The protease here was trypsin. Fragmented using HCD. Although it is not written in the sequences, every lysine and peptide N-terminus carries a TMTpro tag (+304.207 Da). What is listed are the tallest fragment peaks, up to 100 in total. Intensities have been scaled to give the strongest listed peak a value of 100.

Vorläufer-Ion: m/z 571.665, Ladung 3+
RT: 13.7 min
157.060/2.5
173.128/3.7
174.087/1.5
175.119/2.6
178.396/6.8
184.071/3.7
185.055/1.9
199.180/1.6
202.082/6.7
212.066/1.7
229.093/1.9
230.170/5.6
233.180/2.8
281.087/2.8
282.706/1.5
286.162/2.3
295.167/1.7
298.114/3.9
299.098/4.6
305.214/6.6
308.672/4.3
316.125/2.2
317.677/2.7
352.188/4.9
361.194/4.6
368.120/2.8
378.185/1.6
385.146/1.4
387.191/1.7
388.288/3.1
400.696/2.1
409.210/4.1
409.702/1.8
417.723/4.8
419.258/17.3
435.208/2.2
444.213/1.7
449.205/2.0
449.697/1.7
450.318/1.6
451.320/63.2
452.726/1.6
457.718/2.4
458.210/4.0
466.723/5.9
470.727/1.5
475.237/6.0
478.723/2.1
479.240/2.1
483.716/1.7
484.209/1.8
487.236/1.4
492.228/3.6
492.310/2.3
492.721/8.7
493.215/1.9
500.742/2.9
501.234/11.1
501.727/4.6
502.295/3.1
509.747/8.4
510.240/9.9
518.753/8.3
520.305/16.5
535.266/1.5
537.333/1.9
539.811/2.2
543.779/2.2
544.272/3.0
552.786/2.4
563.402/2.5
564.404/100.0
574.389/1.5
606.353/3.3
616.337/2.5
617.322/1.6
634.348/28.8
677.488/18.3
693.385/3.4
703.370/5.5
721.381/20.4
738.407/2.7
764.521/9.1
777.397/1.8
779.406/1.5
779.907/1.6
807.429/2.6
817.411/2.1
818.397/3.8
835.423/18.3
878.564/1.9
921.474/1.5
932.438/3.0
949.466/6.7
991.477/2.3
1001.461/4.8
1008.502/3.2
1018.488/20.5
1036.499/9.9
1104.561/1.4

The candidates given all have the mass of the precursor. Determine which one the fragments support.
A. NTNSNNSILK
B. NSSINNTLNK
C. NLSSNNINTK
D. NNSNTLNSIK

The peptide is NTNSNNSILK (A).

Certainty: confident, 99%
What each peak is: 174.09: int NS-CO | 184.07: int NS-H2O | 202.08: int NS | 229.09: int NN | 282.71: y2++ | 298.11: int NSN-H2O | 305.21: intact tag | 316.13: int NSN | 419.26: b1 | 451.32: y1 | 492.31: a2 | 502.30: b2-H2O | 520.31: b2 | 564.40: y2 | 606.35: a3 | 616.34: b3-H2O | 617.32: b3-NH3 | 634.35: b3 | 677.49: y3 | 693.39: a4 | 703.37: b4-H2O | 721.38: b4 | 764.52: y4 | 807.43: a5 | 817.41: b5-H2O | 818.40: b5-NH3 | 835.42: b5 | 878.56: y5 | 921.47: a6 | 932.44: b6-NH3 | 949.47: b6 | 1008.50: a7 | 1018.49: b7-H2O | 1036.50: b7